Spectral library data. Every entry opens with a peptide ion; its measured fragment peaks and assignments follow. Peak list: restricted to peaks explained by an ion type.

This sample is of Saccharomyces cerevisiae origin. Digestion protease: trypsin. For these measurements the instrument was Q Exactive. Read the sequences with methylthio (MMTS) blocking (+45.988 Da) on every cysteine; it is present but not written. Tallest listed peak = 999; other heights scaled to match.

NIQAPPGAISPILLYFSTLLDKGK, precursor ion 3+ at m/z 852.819
#1 200.102:224 internal QA
#2 200.139:882 a2+
#3 226.118:66 internal PGA
#4 228.134:449 b2+
#5 252.133:83 internal PPG
#6 323.170:245 internal APPG
#7 332.227:277 y3+
#8 356.190:496 b3+
#9 427.226:423 b4+
#10 436.252:122 internal PPGAI
#11 447.255:73 y4+
#12 523.282:241 internal PPGAIS
#13 560.344:76 y5+
#14 861.506:86 y8+
#15 1017.093:207 y19++
#16 1065.612:999 y20++
#17 1171.627:298 y10+
#18 1284.709:124 y11+
#19 1607.934:287 y14+
#20 1694.973:401 y15+
Est. probability: 0.99

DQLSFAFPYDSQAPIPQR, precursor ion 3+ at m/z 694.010
#1 175.119:181 y1+
#2 216.097:65 a2+
#3 227.065:72 b2-NH3+
#4 233.127:139 internal PY-CO
#5 235.107:79 internal SF
#6 244.092:404 b2+
#7 261.122:79 internal PY
#8 306.143:118 internal SFA
#9 357.175:92 b3+
#10 376.150:275 internal PYD
#11 383.202:176 y3-NH3+
#12 400.229:580 y3+
#13 426.198:79 b4-H2O+
#14 591.241:87 internal PYDSQ
#15 610.365:999 y5+
#16 681.404:355 y6+
#17 809.469:62 y7+
#18 896.489:129 y8+
#19 1011.521:173 y9+
#20 1174.583:89 y10+
#21 1271.636:189 y11+
Est. probability: 0.99

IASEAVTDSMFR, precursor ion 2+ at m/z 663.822
#1 102.055:160 E immonium
#2 120.081:307 F immonium
#3 157.133:675 a2+
#4 175.119:180 y1+
#5 185.128:639 b2+
#6 288.118:410 internal ASE
#7 359.153:118 internal ASEA
#8 540.258:354 y4+
#9 756.330:999 y6+
#10 855.395:553 y7+
#11 926.431:466 y8+
#12 1142.500:457 y10+
Est. probability: 0.99

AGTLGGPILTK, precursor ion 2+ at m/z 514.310
#1 74.061:129 T immonium
#2 84.081:219 K-NH3 immonium
#3 86.097:999 L/I immonium
#4 129.102:239 y1-H2O+
#5 130.086:78 y1-NH3+
#6 147.113:144 y1+
#7 212.102:137 b3-H2O+
#8 230.113:189 b3+
#9 248.160:113 y2+
#10 325.186:102 b4-H2O+
#11 361.243:100 y3+
#12 628.403:124 y6+
#13 685.423:623 y7+
#14 798.506:161 y8+
Est. probability: 0.99